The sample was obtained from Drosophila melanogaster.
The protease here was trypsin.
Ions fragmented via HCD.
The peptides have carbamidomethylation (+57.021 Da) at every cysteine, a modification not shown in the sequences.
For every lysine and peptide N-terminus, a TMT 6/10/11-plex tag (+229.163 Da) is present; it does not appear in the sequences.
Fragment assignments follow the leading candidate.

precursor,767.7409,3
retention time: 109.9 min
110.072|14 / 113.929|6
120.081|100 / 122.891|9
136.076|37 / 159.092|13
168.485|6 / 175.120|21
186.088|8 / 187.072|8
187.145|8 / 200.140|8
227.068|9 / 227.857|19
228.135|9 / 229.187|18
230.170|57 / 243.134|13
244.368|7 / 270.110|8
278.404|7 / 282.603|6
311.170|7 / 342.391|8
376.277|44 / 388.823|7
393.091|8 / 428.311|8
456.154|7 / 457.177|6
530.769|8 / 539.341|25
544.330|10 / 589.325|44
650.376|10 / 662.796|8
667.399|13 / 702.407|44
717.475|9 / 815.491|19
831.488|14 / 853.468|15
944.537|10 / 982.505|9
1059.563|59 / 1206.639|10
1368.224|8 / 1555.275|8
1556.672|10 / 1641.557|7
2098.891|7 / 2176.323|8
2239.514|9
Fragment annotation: 120.081 imm. F, 136.076 imm. Y, 187.072 int. EG, 230.170 whole tag, 243.134 int. LE, 376.277 y1, 539.341 y2, 589.325 b3, 650.376 y3-NH3, 667.399 y3, 702.407 b4, 815.491 b5, 853.468 y5, 944.537 b6, 982.505 y6, 1059.563 b7, 1206.639 b8
Proposed sequence: MLDILEDFLEGEQYK (secure)
Mods: only the fixed ones
Formula: C99[13C]8H167N19[15N]2O32S
Theoretical neutral mass: 2300.2016 Da
Share of listed intensity explained: 61%
Cleavages seen: 11 of 14
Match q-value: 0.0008
Order not fixed by the main ion series: M1-D3, G11-E12